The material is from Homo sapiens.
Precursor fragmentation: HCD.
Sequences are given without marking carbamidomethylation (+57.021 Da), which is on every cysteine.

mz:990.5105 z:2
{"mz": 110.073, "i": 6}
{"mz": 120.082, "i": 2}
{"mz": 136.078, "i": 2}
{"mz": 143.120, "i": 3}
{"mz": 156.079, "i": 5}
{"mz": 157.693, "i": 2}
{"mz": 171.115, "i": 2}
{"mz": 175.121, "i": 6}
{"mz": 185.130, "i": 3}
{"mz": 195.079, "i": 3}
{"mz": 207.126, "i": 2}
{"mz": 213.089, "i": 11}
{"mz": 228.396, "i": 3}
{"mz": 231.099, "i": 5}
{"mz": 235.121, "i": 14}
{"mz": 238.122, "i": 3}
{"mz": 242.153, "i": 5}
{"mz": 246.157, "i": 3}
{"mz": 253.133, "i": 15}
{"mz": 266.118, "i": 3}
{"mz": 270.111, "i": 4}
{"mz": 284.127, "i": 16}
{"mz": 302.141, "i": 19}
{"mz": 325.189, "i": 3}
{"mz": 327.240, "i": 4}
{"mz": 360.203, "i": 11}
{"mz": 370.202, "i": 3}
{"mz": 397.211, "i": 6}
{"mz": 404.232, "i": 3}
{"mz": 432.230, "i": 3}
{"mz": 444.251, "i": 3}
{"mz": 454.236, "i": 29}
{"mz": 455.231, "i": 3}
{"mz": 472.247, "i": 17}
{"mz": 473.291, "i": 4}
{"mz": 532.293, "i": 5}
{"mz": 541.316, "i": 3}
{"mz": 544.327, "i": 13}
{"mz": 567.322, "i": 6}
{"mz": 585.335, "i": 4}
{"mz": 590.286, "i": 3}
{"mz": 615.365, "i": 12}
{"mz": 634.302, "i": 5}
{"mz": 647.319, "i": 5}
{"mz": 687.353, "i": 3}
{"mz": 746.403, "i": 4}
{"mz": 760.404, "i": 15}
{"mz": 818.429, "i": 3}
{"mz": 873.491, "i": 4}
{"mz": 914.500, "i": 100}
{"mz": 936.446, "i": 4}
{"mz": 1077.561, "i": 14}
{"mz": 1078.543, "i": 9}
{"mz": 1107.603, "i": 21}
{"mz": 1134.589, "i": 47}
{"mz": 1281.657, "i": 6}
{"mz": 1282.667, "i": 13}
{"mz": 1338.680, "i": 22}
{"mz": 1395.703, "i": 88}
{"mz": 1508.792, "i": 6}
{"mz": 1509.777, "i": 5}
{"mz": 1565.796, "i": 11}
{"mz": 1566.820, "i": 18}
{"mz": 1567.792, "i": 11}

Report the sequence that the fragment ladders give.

The precursor ion (m/z 990.5105, charge 2+) has a neutral mass of 1979.006 Da.

Reading the y ions from the C-terminus, with water plus a proton (19.018) as the start:
y1 175.121: +156.103 = R
y2 246.157: +71.036 = A
y3 360.203: +114.046 = N
y4 473.291: +113.088 = L/I
y5 544.327: +71.036 = A
y6 615.365: +71.038 = A
y7 746.403: +131.038 = M
y9 914.500: +168.097 = a gap that fits A + P (order open)
y10 1077.561: +163.061 = Y
y11 1134.589: +57.028 = G
y12 1281.657: +147.068 = F
y13 1338.680: +57.023 = G
y14 1395.703: +57.023 = G
y15 1508.792: +113.089 = L/I
y16 1565.796: +57.004 = G
Gap between the last y ion and the whole peptide (MH+): 414.22 = a gap of unknown composition

b ladder as read from the N-terminus, with a proton (1.007) as the base:
b2 231.099: +230.092 = a gap that fits E + T, or M + V (order open)
b3 302.141: +71.042 = A
b5 472.247: +170.106 = a gap that fits A + V, or G + L/I (order open)
b6 585.335: +113.088 = L/I

Joining the ladders at b 302.141 and y 1565.796: 113.08 = L/I

The steps fix {230.092}ALGLGGFGY{168.097}MAALNAR, where a mass stands for residues that they leave open. I and L are not distinguished.

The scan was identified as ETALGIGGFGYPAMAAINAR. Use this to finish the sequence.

230.092 = ET (calculated 230.090)
168.097 = PA (calculated 168.090)
Peptide mass: 1978.993 Da (calculated).

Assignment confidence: near certain
Fragment matches: 175.12 -> y1; 246.16 -> y2; 360.20 -> y3; 473.29 -> y4; 544.33 -> y5; 615.37 -> y6; 746.40 -> y7; 914.50 -> y9; 1077.56 -> y10; 1134.59 -> y11; 1281.66 -> y12; 1338.68 -> y13; 1395.70 -> y14; 1508.79 -> y15; 1565.80 -> y16; 231.10 -> b2; 302.14 -> b3; 472.25 -> b5; 585.34 -> b6; 213.09 -> b2-H2O; 284.13 -> b3-H2O; 397.21 -> b4-H2O; 454.24 -> b5-H2O; 567.32 -> b6-H2O; 444.25 -> a5; 143.12 -> LG-CO internal; 171.12 -> LG internal; 185.13 -> AL internal; 242.15 -> ALG internal; 120.08 -> imm. F; 136.08 -> imm. Y